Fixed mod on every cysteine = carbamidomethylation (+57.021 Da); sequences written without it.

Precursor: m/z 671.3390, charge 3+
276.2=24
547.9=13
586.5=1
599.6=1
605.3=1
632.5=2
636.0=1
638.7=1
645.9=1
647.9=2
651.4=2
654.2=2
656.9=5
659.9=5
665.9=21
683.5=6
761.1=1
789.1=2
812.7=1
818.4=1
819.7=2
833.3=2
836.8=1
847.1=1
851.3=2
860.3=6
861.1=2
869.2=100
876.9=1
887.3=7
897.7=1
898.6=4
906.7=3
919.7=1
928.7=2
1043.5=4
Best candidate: AQGDQHVNRTSLGRTDTR
Probability correct: 90%
Alternative assignments: -
Calculated mass: 2010.9944 Da | Matched intensity: 59% | Species: Pogona vitticeps | Observed mass: 2010.995 Da
Matched peaks:
276.2=24 y2+
547.9=13 y14+++
586.5=1 ?
599.6=1 ?
605.3=1 ?
632.5=2 ?
636.0=1 ?
638.7=1 ?
645.9=1 ?
647.9=2 ?
651.4=2 ?
654.2=2 ?
656.9=5 ?
659.9=5 ?
665.9=21 ?
683.5=6 ?
761.1=1 ?
789.1=2 ?
812.7=1 ?
818.4=1 ?
819.7=2 ?
833.3=2 ?
836.8=1 ?
847.1=1 ?
851.3=2 ?
860.3=6 ?
861.1=2 ?
869.2=100 b16++
876.9=1 ?
887.3=7 ?
897.7=1 ?
898.6=4 ?
906.7=3 ?
919.7=1 ?
928.7=2 ?
1043.5=4 ?

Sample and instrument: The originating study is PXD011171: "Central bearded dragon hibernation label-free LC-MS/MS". Sample source (organism): Pogona vitticeps. Digestion enzyme: trypsin. Run on Orbitrap Fusion Lumos. Fragment masses are of low resolution, good to about 0.5 m/z.